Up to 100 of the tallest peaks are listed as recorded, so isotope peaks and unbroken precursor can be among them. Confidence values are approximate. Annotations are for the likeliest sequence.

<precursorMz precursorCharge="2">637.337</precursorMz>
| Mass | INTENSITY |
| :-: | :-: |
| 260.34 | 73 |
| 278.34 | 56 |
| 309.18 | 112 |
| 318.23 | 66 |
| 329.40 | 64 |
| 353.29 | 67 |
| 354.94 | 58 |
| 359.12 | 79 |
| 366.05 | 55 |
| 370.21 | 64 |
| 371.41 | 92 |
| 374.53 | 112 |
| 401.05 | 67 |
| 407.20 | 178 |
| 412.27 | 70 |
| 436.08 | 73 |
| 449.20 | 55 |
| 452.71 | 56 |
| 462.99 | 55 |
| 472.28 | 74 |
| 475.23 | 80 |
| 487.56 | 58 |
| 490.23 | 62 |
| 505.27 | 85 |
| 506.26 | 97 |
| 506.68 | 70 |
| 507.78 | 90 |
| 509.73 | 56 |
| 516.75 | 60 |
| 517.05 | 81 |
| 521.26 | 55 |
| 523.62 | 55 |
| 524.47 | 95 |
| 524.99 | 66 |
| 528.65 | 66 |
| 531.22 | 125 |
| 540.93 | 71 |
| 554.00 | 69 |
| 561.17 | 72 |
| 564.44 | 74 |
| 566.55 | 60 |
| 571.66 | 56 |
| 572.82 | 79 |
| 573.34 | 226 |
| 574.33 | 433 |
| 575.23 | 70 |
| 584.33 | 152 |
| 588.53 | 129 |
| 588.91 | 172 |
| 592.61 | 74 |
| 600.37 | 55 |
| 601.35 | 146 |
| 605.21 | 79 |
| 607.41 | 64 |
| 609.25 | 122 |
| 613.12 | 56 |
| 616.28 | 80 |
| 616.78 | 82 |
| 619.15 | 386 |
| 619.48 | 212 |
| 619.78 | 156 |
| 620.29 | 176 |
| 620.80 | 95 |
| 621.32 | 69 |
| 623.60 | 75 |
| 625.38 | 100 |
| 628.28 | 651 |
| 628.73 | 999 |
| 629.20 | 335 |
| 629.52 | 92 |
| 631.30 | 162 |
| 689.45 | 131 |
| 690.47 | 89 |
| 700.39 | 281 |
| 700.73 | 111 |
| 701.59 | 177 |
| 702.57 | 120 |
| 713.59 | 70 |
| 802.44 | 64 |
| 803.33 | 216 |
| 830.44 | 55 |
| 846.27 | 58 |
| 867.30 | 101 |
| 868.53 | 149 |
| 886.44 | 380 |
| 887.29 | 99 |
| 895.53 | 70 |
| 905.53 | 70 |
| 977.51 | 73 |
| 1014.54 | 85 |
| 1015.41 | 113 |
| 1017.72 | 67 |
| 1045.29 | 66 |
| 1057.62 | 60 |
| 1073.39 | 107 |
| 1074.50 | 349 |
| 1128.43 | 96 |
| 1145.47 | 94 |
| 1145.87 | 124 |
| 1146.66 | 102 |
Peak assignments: 260.34 -> y2 | 370.21 -> y3-H2O | 472.28 -> b5 | 507.78 -> b10(2+) | 573.34 -> y11(2+) | 574.33 -> y5 | 575.23 -> y5 iso1 | 628.73 -> parent-H2O(2+) | 689.45 -> y6 | 700.39 -> b7 | 802.44 -> y7 | 868.53 -> b9-H2O | 886.44 -> b9 | 887.29 -> b9 iso1 | 1014.54 -> b10 | 1057.62 -> y10-NH3 | 1074.50 -> y10 | 1145.47 -> y11
Peptide call: KAGSQLDADQIK 0.99
PTMs: none
Calculated mass: 1272.6674 Da
Matched intensity: 30%
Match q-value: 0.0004
Source protein: 4-coumarate--CoA ligase (AB1Y20_004542, A0AB34IYT1)
Position in protein: 498-509
Organism: Prymnesium parvum
Precursor neutral mass: 1272.659 Da
Order not shown by the fragments: G3-Q5, A8-D9, I11-K12

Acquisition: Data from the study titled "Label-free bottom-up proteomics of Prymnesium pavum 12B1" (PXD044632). Source species: Prymnesium parvum. Sample conditions: strain: 12B1; material: lyophilized cell pellet; extract: tryptic peptides (urea/SDS lysate). Digest: trypsin. The mass spectrometer used was Orbitrap Fusion, with CID as the fragmentation method. Expect fragment mass errors of up to 0.5 m/z.